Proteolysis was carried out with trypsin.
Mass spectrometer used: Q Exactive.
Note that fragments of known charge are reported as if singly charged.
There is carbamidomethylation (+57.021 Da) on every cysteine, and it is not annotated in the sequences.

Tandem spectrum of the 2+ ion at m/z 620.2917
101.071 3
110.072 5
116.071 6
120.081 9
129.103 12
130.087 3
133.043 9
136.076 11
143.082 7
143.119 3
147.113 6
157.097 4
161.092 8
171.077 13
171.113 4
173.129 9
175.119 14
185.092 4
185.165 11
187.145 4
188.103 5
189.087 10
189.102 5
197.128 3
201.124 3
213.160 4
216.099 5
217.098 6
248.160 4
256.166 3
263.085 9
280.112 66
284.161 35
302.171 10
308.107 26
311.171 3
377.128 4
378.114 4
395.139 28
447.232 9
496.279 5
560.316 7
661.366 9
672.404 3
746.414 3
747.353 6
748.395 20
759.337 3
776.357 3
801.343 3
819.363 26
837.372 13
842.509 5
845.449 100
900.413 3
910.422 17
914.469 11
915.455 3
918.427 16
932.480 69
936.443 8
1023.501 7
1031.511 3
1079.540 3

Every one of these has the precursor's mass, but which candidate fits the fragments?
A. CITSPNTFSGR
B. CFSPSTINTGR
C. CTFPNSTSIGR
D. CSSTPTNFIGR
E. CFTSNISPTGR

B. Matched b and y ions stand at 2 for A, 10 for B, 2 for C, 2 for D and 4 for E.

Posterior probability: 0.99
Assignments: {"845.449": "y8", "932.480": "y9", "280.112": "a2", "284.161": "internal STI-H2O", "395.139": "b3", "308.107": "b2", "748.395": "y7", "175.119": "y1", "171.077": "internal ST-H2O", "914.469": "y9-H2O", "302.171": "internal STI", "189.087": "internal ST", "661.366": "y6", "447.232": "y4", "120.081": "imm F", "133.043": "a1", "161.092": "internal ST-CO", "560.316": "y5", "216.099": "internal NT", "188.103": "internal NT-CO", "185.092": "internal SP", "377.128": "b3-H2O", "157.097": "internal SP-CO", "915.455": "y9-NH3", "1079.540": "y10"}